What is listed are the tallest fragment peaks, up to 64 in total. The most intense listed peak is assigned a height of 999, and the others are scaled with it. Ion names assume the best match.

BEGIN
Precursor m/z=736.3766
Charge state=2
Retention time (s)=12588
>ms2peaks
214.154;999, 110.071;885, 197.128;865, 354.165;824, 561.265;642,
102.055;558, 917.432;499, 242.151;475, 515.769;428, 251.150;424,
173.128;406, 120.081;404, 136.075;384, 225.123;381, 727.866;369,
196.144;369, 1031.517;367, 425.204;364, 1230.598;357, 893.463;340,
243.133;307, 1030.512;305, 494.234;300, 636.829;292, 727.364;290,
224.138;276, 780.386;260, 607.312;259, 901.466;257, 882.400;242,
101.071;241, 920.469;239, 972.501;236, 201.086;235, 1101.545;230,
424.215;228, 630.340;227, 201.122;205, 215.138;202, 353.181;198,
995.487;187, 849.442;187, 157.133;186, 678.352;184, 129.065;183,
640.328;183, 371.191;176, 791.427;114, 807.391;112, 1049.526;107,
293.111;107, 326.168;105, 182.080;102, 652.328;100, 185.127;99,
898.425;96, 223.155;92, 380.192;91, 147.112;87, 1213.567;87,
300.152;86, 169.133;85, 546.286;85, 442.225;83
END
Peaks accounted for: 101.071 a1 | 102.055 immonium E | 110.071 immonium H | 136.075 immonium Y | 157.133 internal-AI-CO | 182.080 y1 | 185.127 internal-AI | 201.086 internal-EA | 214.154 a2 | 215.138 internal-LE-CO | 223.155 internal-LH-CO | 224.138 b2-H2O | 225.123 b2-NH3 | 242.151 b2 | 243.133 internal-LE | 251.150 internal-LH | 293.111 y2-H2O | 300.152 internal-AID | 353.181 b3-H2O | 354.165 b3-NH3 | 371.191 b3 | 380.192 internal-HLE | 424.215 y3 | 425.204 b4-NH3 | 442.225 b4 | 494.234 internal-DQLH | 515.769 y8++ | 561.265 y4 | 636.829 b11-H2O++ | 652.328 b6-H2O | 727.364 precursor-H2O++ | 727.866 precursor-NH3++ | 780.386 b7-H2O | 893.463 b8-H2O | 917.432 y7 | 1030.512 y8 | 1031.517 b9-NH3 | 1101.545 y9 | 1213.567 y10-NH3 | 1230.598 y10
Proposed peptides:
1. QLEAIDQLHLEY (0.99)
Mass error: +2.2 ppm
Cleavages seen: 7 of 11
Protein match: Alpha-actinin-4 (ACTN4, O43707)
Position in protein: 522-533
Species: Homo sapiens
Measured neutral mass: 1470.739 Da
Residues whose order the peaks leave open: Q1-L2, D6-L8, L10-E11

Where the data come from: Sample origin: Homo sapiens. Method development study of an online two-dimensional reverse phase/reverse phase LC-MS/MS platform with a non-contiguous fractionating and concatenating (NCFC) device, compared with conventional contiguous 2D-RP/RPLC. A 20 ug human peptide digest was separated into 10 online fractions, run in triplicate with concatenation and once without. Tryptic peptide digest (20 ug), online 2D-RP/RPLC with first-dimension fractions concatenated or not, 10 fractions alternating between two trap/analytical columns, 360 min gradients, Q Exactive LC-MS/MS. Conditions of this sample: fraction: 03. Fragmented by HCD.